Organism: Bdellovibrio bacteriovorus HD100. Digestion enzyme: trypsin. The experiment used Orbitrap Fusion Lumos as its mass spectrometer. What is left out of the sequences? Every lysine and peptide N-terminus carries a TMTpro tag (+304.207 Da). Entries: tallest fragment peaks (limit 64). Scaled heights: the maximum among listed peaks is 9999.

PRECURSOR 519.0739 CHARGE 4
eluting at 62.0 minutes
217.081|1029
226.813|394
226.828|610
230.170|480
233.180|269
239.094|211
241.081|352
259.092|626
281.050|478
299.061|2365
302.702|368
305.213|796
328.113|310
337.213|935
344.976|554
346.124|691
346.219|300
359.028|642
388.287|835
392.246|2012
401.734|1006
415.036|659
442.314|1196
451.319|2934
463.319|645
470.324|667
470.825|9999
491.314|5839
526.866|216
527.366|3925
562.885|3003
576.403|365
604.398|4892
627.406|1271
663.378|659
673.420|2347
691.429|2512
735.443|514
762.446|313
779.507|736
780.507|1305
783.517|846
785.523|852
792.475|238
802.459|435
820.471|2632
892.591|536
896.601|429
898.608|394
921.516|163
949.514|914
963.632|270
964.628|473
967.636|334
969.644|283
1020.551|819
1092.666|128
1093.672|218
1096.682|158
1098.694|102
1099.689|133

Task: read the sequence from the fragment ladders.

A neutral mass of 2072.266 Da follows from the precursor at m/z 519.0739 with charge 4+.

The b-ion series, read from the N-terminus, with a start of 1.007 (one proton):
b1 392.246: +391.239 = S with the terminal +304.21
b2 491.314: +99.068 = V
b3 604.398: +113.084 = L/I
b4 691.429: +87.031 = S
b5 820.471: +129.042 = E
b6 949.514: +129.043 = E
b7 1020.551: +71.037 = A
Interval from the last b ion to the full peptide (MH+ less H2O): 1034.71 = an open gap

Together the steps give SVLSEEA<gap 1034.71>, with each open stretch written as its mass. L = Leu or Ile.

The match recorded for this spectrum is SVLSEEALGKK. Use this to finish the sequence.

1034.71 = LGK(tmtpro)K(tmtpro) (calculated 1034.710)
Total: 2072.266 Da calculated, 2072.266 Da from the precursor.

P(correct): 99%
Ion assignments: 217.081 internal-SE, 241.081 internal-EE-H2O, 259.092 internal-EE, 305.213 cleaved tag, 328.113 internal-SEE-H2O, 346.124 internal-SEE, 392.246 b1, 442.314 y2^2, 451.319 y1, 463.319 a2, 470.825 y3^2, 491.314 b2, 527.366 y4^2, 562.885 y5^2, 576.403 a3, 604.398 b3, 627.406 y6^2, 673.420 b4-H2O, 691.429 b4, 735.443 y8^2, 792.475 a5, 802.459 b5-H2O, 820.471 b5, 921.516 a6, 949.514 b6, 1020.551 b7